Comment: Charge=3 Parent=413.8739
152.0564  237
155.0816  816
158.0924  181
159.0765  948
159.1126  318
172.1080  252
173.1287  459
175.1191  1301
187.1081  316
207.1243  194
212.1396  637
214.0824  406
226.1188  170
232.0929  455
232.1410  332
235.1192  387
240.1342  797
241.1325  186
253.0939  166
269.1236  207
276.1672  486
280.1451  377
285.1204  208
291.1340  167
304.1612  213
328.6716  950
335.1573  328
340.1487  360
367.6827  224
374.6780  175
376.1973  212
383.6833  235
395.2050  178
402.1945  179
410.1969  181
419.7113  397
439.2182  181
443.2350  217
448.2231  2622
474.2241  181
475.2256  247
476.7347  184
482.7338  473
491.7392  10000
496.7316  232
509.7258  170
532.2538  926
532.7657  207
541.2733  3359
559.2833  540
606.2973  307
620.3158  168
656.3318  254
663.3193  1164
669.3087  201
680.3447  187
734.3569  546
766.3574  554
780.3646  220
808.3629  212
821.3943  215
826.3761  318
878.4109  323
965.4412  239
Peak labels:
- y1 +R, 175.12
- y2 +E, 304.16
- y5 +GYR, 680.34
- y6++ +A, 376.20
- y7++ +S, 419.71
- y8++ +G, 448.22
- y9++ +S, 491.74
- y10++ +V, 541.27
- b2 +GT, 159.08
- b5 +VSG, 402.19
- y1-NH3, 158.09
- y3-NH3, 443.24
- y4-NH3, 606.30
- y5-NH3, 663.32
- y6-NH3, 734.36
- y6-NH3++, 367.68
- y7-NH3, 821.39
- y8-NH3, 878.41
- y8-H2O++, 439.22
- y9-NH3, 965.44
- y9-H2O++, 482.73
- y10-NH3++, 532.77
- b3-H2O, 240.13
- internal-VS-CO, 159.11
- internal-VS, 187.11
- internal-SGS-H2O, 214.08
- internal-SGS, 232.09
What it could be:
1. GTVSGSAGYRER, probability 99%
Modified residues: none | Calculated mass: 1238.6004 Da | Bond coverage: 8 of 11 | From protein: DUF306 domain-containing protein (SPO2951, Q5LP97) | Protein positions: 39-50 | Species: Ruegeria pomeroyi | Cleavage: one end was not made by the enzyme | Residues the ladder does not order: G1-T2, G8-R10

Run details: The study covers Alteromonas macleodii and Ruegeria pomeroyi DSS-3. Sample conditions: strain: DSS-3; material: cells; medium: glucose + acetate. Protease for the digest: trypsin. The peptides were measured on Orbitrap Fusion.